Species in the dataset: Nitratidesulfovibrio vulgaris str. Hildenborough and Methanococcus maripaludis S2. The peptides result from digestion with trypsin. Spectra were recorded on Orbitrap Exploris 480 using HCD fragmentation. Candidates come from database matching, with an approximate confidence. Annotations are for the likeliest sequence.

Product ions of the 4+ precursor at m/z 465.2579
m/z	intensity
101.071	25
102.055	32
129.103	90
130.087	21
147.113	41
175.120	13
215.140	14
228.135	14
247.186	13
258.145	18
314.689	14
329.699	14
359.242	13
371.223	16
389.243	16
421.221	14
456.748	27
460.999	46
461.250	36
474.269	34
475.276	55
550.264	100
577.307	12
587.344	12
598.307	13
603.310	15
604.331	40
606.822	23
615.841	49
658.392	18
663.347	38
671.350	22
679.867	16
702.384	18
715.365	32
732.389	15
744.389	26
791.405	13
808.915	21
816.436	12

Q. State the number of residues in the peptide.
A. Residues: 15.

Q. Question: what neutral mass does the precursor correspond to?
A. A neutral mass of 1857.002 Da follows from (m/z − 1.00728) × 4.

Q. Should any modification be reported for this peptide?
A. None to report.

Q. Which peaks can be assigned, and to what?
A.
147.113 y1
389.243 y3
615.841 y10^2+
679.867 y11^2+
744.389 y12^2+
808.915 y13^2+
577.307 y14^3+
371.223 b3
606.822 b10^2+
129.103 y1-18
130.087 y1-17
258.145 y2-18
314.689 y5-18^2+
671.350 y11-17^2+
598.307 b10-17^2+
460.999 parent-17^4+
101.071 immonium Q
102.055 immonium E
461.250 parent-17^4+ 13C

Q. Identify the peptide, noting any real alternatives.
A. KLEEQGERLEEKLEK
Chance of being right: 99%